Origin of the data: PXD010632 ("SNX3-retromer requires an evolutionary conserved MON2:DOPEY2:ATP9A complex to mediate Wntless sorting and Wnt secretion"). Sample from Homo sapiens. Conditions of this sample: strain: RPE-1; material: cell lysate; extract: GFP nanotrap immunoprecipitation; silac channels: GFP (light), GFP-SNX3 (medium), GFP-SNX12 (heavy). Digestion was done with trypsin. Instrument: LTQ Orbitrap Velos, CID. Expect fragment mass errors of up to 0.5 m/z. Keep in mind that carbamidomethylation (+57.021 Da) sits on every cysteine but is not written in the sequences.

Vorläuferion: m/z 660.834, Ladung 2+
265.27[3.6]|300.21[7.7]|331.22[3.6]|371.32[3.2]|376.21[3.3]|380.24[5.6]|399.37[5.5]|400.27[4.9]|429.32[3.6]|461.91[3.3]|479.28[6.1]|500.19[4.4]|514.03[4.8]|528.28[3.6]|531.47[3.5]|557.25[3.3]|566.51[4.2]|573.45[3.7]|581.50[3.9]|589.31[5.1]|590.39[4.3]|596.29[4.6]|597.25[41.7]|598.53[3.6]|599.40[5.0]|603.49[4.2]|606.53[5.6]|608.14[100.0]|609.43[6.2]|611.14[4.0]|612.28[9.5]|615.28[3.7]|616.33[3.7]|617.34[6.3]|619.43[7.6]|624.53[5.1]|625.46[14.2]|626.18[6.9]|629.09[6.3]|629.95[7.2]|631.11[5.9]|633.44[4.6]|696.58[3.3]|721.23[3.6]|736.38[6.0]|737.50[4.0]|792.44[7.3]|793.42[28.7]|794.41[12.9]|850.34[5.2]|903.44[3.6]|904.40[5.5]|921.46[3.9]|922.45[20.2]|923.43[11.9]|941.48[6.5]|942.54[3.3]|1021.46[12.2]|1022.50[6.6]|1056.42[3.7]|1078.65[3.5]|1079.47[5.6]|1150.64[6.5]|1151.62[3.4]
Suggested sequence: VAEVEGEQVDNK(+4) 0.99
Modified residues: a SILAC label on K12 | Backbone bonds with an ion: 8 of 11 | Protein: Mitochondrial proton/calcium exchanger protein (LETM1, O95202) | Position in protein: 452-463 | Taxon: Homo sapiens | Stretches of unproven order: V1-A2, E7-Q8, N11-K12
Identified fragments: 265.27 y2, 380.24 y3, 479.28 y4, 736.38 y6, 793.42 y7, 922.45 y8, 1021.46 y9, 1150.64 y10, 300.21 b3, 399.37 b4, 528.28 b5, 941.48 b9, 1056.42 b10, 589.31 y5-H2O, 904.40 y8-H2O, 371.32 a4, 500.19 a5, 794.41 y7 isotope, 942.54 b9 isotope, 1022.50 y9 isotope, 1151.62 y10 isotope